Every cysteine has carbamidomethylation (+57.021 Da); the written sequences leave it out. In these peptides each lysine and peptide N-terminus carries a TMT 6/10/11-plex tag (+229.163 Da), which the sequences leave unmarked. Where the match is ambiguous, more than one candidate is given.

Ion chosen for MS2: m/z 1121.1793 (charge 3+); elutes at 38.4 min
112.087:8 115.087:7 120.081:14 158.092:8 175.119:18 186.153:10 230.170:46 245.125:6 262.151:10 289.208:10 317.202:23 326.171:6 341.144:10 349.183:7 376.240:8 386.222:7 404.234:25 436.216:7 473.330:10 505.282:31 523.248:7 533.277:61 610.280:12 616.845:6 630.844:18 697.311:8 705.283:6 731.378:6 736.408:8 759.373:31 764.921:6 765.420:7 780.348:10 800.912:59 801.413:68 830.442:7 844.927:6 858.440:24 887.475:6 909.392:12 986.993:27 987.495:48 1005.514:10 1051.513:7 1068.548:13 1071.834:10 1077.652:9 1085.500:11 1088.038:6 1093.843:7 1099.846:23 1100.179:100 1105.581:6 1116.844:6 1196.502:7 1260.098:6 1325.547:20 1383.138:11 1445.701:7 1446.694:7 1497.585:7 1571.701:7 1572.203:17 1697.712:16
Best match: SSEPEVFVRPQDSIGDEASEEM[+15.9949]SSSSSSR [99%]
Backbone bonds with an ion: 17 of 28
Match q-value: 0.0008
Protein match: Seminal vesicle secretory protein 4 (Svs4, P18419)
Protein positions: 50-78
Species: Mus musculus
Measured neutral mass: 3360.516 Da
Stretches of unproven order: P4-E5, V8-R9, P10-D12, S13-D16, A18-M22
Marked peaks:
112.087 8 immonium R-NH3
115.087 7 ?
120.081 14 immonium F
158.092 8 y1-NH3
175.119 18 y1
186.153 10 ?
230.170 46 whole tag
245.125 6 y2-NH3
262.151 10 y2
289.208 10 a1
317.202 23 b1
326.171 6 int PEV
341.144 10 int PQD
349.183 7 y3
376.240 8 a2
386.222 7 b2-H2O
404.234 25 b2
436.216 7 y4
473.330 10 ?
505.282 31 a3
523.248 7 y5
533.277 61 b3
610.280 12 y6
616.845 6 ?
630.844 18 b9²⁺
697.311 8 y7
705.283 6 ?
731.378 6 a5
736.408 8 ?
759.373 31 b5
764.921 6 ?
765.420 7 ?
780.348 10 y8-CH4SO
800.912 59 b12²⁺
801.413 68 b12²⁺ 13C
830.442 7 a6
844.927 6 ?
858.440 24 b6
887.475 6 ?
909.392 12 y9-CH4SO
986.993 27 b16²⁺
987.495 48 b7-H2O
1005.514 10 b7
1051.513 7 b17²⁺
1068.548 13 ?
1071.834 10 ?
1077.652 9 ?
1085.500 11 ?
1088.038 6 ?
1093.843 7 ?
1099.846 23 precursor-CH4SO³⁺
1100.179 100 ?
1105.581 6 ?
1116.844 6 ?
1196.502 7 y12-CH4SO
1260.098 6 ?
1325.547 20 y13-CH4SO
1383.138 11 ?
1445.701 7 ?
1446.694 7 ?
1497.585 7 y15-CH4SO
1571.701 7 ?
1572.203 17 ?
1697.712 16 y17-CH4SO

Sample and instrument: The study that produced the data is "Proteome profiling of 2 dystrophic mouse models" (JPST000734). The sample analysed here came from Mus musculus. Sample conditions: strain: C57BL/6 background; material: tibialis anterior muscle; health: mixed: healthy and Duchenne muscular dystrophy models; time: 80 weeks of age; multiplexed genotypes: wild type, mdx, mdx52 (3 mice each); fraction: IEF fraction 16. The peptides come from proteins digested with trypsin. Instrument and fragmentation method: Q Exactive, HCD.